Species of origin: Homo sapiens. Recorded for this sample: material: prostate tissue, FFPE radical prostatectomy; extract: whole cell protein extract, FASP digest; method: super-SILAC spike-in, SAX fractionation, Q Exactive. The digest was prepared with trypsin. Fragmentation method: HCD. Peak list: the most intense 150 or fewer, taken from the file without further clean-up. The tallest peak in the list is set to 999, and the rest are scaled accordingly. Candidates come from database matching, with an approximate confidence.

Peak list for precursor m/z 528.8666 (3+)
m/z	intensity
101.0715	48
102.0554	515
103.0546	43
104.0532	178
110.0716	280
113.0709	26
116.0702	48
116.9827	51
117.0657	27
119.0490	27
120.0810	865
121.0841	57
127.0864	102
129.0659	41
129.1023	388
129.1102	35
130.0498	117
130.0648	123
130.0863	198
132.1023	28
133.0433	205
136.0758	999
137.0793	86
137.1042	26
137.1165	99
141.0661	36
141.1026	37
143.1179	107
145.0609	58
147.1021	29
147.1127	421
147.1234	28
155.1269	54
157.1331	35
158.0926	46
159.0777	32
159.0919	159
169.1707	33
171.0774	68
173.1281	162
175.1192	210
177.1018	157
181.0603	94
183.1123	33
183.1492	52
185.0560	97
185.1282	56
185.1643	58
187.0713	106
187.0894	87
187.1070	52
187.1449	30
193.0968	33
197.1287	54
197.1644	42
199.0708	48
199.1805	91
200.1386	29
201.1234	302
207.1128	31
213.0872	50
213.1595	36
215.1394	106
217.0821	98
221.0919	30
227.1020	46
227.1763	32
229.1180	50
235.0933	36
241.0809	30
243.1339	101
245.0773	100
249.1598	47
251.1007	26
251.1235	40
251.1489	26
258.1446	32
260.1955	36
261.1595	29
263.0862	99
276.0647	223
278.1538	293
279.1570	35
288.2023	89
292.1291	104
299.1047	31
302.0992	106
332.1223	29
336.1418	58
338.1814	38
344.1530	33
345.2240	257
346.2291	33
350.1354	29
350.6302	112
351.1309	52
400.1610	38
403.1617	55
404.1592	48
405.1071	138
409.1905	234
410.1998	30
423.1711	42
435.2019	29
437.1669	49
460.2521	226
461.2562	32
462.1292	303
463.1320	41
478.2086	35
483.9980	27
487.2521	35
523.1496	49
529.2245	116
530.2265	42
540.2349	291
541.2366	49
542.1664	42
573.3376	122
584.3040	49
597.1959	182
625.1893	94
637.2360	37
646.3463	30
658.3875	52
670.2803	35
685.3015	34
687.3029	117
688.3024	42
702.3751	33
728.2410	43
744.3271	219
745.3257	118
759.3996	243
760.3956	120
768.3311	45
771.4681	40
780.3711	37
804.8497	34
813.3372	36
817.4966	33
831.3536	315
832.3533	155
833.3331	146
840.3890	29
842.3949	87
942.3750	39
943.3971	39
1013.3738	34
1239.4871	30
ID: C[+57.0215]DEGYESGFMMMK
Assignment confidence: near certain, 99%
Next best: none close
Mods: carbamidomethylation on C1 | Theoretical neutral mass: 1583.5765 Da | Precursor error: +1.0 ppm | Matched intensity: 53% | Taxon: Homo sapiens | Neutral mass: 1583.578 Da
Peak assignments:
147.1127: y1
278.1538: y2
409.1905: y3
540.2349: y4
687.3029: y5
344.1530: y5++
744.3271: y6
831.3536: y7
276.0647: b2
405.1071: b3
462.1292: b4
625.1893: b5
129.1023: y1-H2O
130.0863: y1-NH3
670.2803: y5-NH3
813.3372: y7-H2O
133.0433: a1
597.1959: a5
117.0657: internal-SG-CO
145.0609: internal-SG
159.0777: internal-EG-CO
187.0713: internal-EG
193.0968: internal-GY-CO
199.0708: internal-ES-H2O
217.0821: internal-ES
221.0919: internal-GY
235.0933: internal-MM-CO
245.0773: internal-DE
263.0862: internal-MM
292.1291: internal-SGF
302.0992: internal-DEG
332.1223: internal-EGY-H2O
350.1354: internal-EGY
423.1711: internal-SGFM
437.1669: internal-GYES
102.0554: imm E
104.0532: imm M
120.0810: imm F
136.0758: imm Y
121.0841: imm F isotope
137.0793: imm Y isotope
279.1570: y2 isotope
463.1320: b4 isotope
541.2366: y4 isotope
688.3024: y5 isotope
745.3257: y6 isotope
832.3533: y7 isotope